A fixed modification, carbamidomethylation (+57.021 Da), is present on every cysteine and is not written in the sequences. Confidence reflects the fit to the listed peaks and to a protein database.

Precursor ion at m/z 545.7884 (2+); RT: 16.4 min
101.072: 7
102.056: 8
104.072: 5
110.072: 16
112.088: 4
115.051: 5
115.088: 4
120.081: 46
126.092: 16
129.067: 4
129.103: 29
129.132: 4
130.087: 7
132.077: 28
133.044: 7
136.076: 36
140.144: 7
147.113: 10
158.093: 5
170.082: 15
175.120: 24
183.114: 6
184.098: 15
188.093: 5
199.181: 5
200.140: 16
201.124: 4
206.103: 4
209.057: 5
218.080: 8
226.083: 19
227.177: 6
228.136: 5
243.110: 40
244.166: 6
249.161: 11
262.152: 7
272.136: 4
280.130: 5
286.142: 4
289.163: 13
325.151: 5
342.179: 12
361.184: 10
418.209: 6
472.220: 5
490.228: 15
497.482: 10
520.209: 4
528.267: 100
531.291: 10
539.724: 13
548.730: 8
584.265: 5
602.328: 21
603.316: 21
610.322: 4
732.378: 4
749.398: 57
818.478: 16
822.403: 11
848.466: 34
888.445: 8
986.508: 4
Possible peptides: {"NQVFAIENR": "very strong"}
Precursor neutral mass: 1089.562 Da
Annotation:
101.072: Imm-Q
102.056: Imm-E
112.088: Imm-R-17
120.081: Imm-F
158.093: y1-17
175.120: y1
226.083: b2-17
243.110: b2
272.136: y2-17
289.163: y2
325.151: b3-17
342.179: b3
418.209: y3
472.220: b4-17
531.291: y4
602.328: y5
732.378: y6-17
749.398: y6
848.466: y7

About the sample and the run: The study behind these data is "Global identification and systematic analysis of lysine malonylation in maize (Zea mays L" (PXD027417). Origin (species): Zea mays. Conditions of this sample: strain: Qingnong-11; material: young leaves; time: four-leaf stage; setting: greenhouse, 25 °C; extract: anti-malonyllysine antibody enrichment of tryptic peptides. For digestion, trypsin was used. Acquisition: HCD on Q Exactive Plus.